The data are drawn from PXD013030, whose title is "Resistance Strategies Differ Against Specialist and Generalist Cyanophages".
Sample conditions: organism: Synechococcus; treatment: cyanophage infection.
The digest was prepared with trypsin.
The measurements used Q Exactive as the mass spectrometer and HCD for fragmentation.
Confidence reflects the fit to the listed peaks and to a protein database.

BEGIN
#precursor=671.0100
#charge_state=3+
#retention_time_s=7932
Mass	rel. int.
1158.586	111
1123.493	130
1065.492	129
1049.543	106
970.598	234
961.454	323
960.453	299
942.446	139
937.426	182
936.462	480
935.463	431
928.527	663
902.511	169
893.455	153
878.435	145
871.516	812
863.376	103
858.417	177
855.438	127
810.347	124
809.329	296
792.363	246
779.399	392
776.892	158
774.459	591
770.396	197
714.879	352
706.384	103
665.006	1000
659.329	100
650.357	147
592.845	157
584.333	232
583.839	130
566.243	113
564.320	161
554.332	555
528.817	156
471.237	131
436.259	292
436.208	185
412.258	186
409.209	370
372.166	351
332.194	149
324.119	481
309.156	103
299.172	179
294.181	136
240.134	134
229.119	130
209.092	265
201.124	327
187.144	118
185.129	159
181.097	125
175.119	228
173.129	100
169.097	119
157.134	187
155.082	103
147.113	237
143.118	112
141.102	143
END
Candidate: QPDLEEDQKGPPIAQAFK
Confidence in the match: confident
Competing matches: none found
Molecular formula: C89H139N23O30; Calculated mass: 2010.0058 Da; Error: +1.2 ppm; Share of listed intensity explained: 53%; Backbone bonds with an ion: 12 of 17; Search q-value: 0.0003; Neutral mass: 2010.008 Da
Annotation:
147.113	y1
294.181	y2
564.320	y5
774.459	y7
871.516	y8
436.259	y8(2+)
928.527	y9
528.817	y10(2+)
592.845	y11(2+)
650.357	y12(2+)
714.879	y13(2+)
779.399	y14(2+)
893.455	y16(2+)
584.333	y11-NH3(2+)
770.396	y14-H2O(2+)
209.092	b2-NH3
324.119	b3-NH3
566.243	b5-NH3
809.329	b7-H2O
1065.492	b9-H2O
1123.493	b10-NH3
665.006	precursor-H2O(3+)
155.082	internal-GP
157.134	internal-IA-CO
185.129	internal-IA
201.124	internal-DL-CO
229.119	internal-DL